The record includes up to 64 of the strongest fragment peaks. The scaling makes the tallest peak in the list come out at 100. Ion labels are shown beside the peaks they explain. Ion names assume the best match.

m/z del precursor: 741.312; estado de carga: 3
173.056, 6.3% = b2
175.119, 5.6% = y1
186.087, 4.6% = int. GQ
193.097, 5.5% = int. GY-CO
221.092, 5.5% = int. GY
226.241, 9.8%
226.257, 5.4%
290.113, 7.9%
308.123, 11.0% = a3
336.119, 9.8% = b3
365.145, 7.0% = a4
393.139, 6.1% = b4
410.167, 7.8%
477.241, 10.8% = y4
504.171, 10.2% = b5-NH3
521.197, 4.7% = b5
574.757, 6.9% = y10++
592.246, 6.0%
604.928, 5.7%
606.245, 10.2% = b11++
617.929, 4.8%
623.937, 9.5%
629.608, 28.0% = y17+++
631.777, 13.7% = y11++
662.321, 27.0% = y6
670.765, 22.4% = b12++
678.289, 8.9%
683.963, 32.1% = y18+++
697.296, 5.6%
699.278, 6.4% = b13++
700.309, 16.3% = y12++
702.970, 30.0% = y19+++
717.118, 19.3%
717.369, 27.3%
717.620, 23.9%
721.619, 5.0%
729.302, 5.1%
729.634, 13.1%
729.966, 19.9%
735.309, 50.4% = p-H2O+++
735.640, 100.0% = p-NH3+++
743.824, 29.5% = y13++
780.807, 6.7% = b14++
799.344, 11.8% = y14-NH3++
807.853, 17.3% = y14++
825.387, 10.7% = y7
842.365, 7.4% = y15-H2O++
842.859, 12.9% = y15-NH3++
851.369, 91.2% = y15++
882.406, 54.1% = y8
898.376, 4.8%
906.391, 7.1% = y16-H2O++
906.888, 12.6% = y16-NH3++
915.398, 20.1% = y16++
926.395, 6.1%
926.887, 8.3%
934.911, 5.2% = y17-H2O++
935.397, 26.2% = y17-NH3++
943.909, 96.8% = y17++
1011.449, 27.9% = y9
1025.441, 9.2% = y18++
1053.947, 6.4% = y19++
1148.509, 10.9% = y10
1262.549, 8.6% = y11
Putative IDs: {"N[Deamidated]GYGQSQSHNHEGYGQSQSR": "98%"}
Modifications: deamidation on N1; Elemental formula: C89H128N32O36; Matched intensity: 82%; Backbone bonds with an ion: 16 of 19; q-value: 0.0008; Source protein: Filaggrin-like protein (PARCL, Q9C7W1); Location: 20-39; Organism: Arabidopsis thaliana; Order not fixed by the main ion series: G15-Q16, S17-S19

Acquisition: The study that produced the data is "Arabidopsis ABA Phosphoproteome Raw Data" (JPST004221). The sample was taken from Arabidopsis thaliana. The study tracks how the Arabidopsis phosphoproteome responds to abscisic acid over time in shoots and roots. Two-week-old wild-type Col-0 seedlings were treated with 50 µM ABA for 0, 15, 30 and 90 min, with three independent biological replicates per condition. Sample details: strain: Col-0; genotype: wild type; material: root; treatment: abscisic acid (ABA); dose: 50 µM; time: 0 min; extract: phosphopeptide enrichment (HAMMOC). The protease here was trypsin. MS instrument: Q Exactive | fragmentation: HCD.